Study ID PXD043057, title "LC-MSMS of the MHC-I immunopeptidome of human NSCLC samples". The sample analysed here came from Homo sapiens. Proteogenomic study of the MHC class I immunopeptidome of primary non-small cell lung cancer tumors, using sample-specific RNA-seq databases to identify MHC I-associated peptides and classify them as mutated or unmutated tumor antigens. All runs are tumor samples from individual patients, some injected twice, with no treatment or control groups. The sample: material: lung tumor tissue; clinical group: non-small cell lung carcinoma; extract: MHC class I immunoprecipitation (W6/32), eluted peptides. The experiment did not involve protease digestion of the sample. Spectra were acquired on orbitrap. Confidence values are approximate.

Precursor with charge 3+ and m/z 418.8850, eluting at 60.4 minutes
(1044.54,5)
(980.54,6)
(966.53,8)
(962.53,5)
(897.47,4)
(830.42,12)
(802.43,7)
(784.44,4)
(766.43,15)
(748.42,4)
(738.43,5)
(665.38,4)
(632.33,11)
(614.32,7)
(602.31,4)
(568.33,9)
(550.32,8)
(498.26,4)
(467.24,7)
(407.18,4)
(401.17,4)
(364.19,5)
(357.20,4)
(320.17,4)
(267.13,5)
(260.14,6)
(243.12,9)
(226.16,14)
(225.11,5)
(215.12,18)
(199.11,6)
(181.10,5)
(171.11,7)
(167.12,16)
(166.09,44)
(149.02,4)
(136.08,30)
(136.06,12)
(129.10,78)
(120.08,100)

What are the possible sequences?
KMPKM[+15.9949]KMPTF - 0.90; else KMPKMKM[+15.9949]PTF - 0.05
The doubt is over which residue is modified.

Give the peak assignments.
- y1+, 166.09
- y2+, 267.13
- y3+, 364.19
- b2+, 260.14
- b3+, 357.20
- b5+, 632.33
- b2-NH3+, 243.12
- b5-CH4SO+, 568.33
- b5-H2O+, 614.32
- int(M[+15.9949]KM), 407.18
- immonium F, 120.08